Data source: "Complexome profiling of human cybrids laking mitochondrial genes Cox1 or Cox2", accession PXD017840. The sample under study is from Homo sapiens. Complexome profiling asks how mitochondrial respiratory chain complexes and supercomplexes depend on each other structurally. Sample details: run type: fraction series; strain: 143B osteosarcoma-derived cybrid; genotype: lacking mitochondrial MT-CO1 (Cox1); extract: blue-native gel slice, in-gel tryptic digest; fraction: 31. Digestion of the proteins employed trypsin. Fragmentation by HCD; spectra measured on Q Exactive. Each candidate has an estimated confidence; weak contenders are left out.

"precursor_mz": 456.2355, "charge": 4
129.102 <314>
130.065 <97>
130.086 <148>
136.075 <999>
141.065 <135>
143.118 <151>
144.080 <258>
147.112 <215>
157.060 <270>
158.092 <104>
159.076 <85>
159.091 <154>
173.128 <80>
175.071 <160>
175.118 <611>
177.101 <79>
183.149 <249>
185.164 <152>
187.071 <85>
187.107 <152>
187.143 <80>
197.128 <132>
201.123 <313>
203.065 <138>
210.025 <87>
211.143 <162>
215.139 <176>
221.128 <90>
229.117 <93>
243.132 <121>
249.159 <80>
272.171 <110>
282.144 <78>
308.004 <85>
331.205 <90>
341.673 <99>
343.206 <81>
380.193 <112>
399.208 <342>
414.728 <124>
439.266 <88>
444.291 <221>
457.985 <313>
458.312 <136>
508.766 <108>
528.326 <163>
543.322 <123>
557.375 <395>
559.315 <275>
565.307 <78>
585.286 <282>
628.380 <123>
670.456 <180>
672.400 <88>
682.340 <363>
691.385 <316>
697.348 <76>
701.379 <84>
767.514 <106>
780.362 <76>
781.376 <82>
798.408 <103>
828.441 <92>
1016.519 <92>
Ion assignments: [(175.12, "y1 +R"), (272.17, "y2 +P"), (343.21, "y3 +A"), (528.33, "y4 +K(cam)"), (691.39, "y5 +Y"), (828.44, "y6 +H"), (414.73, "y6²⁺"), (1016.52, "y8 +ST"), (508.77, "y8²⁺"), (565.31, "y9²⁺ +L"), (187.07, "b2 +AD"), (158.09, "y1-NH3"), (282.14, "b3-H2O"), (159.08, "a2"), (136.08, "Y immonium")]
Best hit: ADLTEYLSTHYK(cam)APR
Certainty: 90%
Alternative assignments: none
Molecular formula: C81H124N22O26 | Calculated mass: 1820.9057 Da | Mass error: +3.9 ppm | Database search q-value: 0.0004 | Source protein: Cytochrome b-c1 complex subunit 1, mitochondrial (UQCRC1, P31930) | Protein positions: 214-228 | Species: Homo sapiens